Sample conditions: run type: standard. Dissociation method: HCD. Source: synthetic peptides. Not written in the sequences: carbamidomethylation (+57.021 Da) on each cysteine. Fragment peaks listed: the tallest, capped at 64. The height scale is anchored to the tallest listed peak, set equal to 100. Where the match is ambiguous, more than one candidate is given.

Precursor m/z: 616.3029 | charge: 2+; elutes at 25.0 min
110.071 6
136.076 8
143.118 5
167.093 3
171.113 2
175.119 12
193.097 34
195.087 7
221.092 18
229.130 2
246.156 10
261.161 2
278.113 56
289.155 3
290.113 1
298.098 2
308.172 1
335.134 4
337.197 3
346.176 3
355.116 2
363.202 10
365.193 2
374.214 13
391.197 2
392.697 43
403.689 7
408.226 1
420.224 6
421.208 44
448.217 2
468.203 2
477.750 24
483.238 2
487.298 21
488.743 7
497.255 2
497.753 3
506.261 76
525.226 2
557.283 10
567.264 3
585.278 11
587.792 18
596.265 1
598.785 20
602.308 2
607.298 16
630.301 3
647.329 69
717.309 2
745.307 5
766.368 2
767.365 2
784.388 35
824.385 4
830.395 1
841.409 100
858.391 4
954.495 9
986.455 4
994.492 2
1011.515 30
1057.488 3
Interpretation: GYGLGHCLQAR (prob. 99%)
Modified residues: only the fixed ones | Molecular formula: C52H82N18O15S | Error: -1.2 ppm | Bond coverage: 10 of 10 | Observed mass: 1230.591 Da | Residues whose order the peaks leave open: none
Assigned peaks:
- y7, 841.409
- y9^2, 506.261
- y5, 647.329
- b3, 278.113
- y7^2, 421.208
- y6^2, 392.697
- y6, 784.388
- a2, 193.097
- y9, 1011.515
- y8^2, 477.750
- y4, 487.298
- y10^2, 587.792
- b2, 221.092
- precursor-H2O^2, 607.298
- y3, 374.214
- y1, 175.119
- b6, 585.278
- a4, 363.202
- y2, 246.156
- a6, 557.283
- y8, 954.495
- Y immonium, 136.076
- internal GH, 195.087
- a5, 420.224
- H immonium, 110.071
- internal GL-CO, 143.118
- b7, 745.307
- b8, 858.391
- y7-NH3, 824.385
- b9, 986.455
- y5-NH3, 630.301
- b6-H2O, 567.264
- y9-NH3^2, 497.753
- b10, 1057.488
- internal GH-CO, 167.093
- internal GLGH, 365.193
- y6-NH3, 767.365
- b4, 391.197
- y2-NH3, 229.130
- internal GHC, 355.116
- internal LGHC, 468.203
- internal GL, 171.113
- y9-NH3, 994.492
- internal HC, 298.098
- b5, 448.217
- a7, 717.309
- internal LGH, 308.172
- a8, 830.395